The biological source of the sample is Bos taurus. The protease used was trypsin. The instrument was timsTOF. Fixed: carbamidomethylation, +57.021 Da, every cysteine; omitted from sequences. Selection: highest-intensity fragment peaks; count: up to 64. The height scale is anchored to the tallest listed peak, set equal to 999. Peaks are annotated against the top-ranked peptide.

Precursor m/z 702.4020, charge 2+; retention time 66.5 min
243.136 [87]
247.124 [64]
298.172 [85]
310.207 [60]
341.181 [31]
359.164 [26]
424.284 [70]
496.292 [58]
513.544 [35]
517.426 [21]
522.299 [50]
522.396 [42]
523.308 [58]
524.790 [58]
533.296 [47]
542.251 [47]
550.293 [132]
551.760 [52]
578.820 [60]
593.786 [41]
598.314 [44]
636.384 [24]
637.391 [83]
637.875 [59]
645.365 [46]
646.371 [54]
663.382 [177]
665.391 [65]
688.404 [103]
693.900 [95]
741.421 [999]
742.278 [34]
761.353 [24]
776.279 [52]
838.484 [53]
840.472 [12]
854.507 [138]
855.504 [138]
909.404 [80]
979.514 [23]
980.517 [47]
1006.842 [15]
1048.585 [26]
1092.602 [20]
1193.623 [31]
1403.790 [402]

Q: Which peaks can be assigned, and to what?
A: {"y7": 741.42, "y8 +L": 854.51, "y9(2+) +H": 496.29, "y10 +G": 1048.59, "y10(2+)": 524.79, "y12(2+) +LL": 637.88, "b2 +EL": 243.14, "b5 +LGH": 550.29, "b6 +L": 663.38, "b6-H2O": 645.37, "a5": 522.30, "p-NH3(2+)": 693.90, "p": 1403.79, "y8 M+1": 855.50}

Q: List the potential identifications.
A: ELLGHLPAVLADR
Assignment confidence: firm

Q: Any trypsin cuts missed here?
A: Zero.

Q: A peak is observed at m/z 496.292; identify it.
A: m/z 496.292 is due to y9(2+), that is, the last 9 residues (HLPAVLADR), charge 2+.

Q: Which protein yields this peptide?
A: Tubulin-specific chaperone D (TBCD, Q28205), residues 46 to 58.

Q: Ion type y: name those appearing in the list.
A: y7, y8, y9, y10 and y12.